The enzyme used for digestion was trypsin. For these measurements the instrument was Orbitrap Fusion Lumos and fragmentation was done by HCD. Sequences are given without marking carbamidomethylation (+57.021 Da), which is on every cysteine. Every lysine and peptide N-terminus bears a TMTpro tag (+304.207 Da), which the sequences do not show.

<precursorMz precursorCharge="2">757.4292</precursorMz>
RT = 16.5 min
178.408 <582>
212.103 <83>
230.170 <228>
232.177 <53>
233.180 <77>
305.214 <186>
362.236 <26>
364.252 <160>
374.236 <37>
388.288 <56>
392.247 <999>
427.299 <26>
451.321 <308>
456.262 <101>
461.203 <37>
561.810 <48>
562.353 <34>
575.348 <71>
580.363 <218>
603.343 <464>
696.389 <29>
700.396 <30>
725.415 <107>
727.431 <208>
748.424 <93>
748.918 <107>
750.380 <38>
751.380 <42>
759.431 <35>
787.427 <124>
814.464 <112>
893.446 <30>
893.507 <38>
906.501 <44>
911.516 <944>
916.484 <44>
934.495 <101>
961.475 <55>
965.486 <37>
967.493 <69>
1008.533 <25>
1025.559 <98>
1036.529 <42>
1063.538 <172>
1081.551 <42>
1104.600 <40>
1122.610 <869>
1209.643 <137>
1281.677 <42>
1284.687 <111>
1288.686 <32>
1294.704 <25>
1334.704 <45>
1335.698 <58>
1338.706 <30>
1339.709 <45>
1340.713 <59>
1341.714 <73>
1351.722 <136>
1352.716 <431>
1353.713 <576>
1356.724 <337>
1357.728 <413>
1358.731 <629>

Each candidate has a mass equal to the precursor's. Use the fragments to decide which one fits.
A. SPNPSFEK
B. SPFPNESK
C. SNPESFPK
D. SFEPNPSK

A, i.e. SPNPSFEK. Matches among the b and y ions: 15 for A, 6 for B, 8 for C and 5 for D.

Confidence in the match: near certain
What each peak is:
212.103 internal PN
305.214 cleaved tag
364.252 a1
392.247 b1
451.321 y1
456.262 y5++
461.203 internal PSFE
561.810 y7++
562.353 y2-H2O
575.348 a3
580.363 y2
603.343 b3
700.396 b4
727.431 y3
748.424 precursor-H2O++
748.918 precursor-NH3++
759.431 a5
787.427 b5
814.464 y4
893.507 y5-H2O
906.501 a6
911.516 y5
916.484 b6-H2O
934.495 b6
1008.533 y6-NH3
1025.559 y6
1063.538 b7
1104.600 y7-H2O
1122.610 y7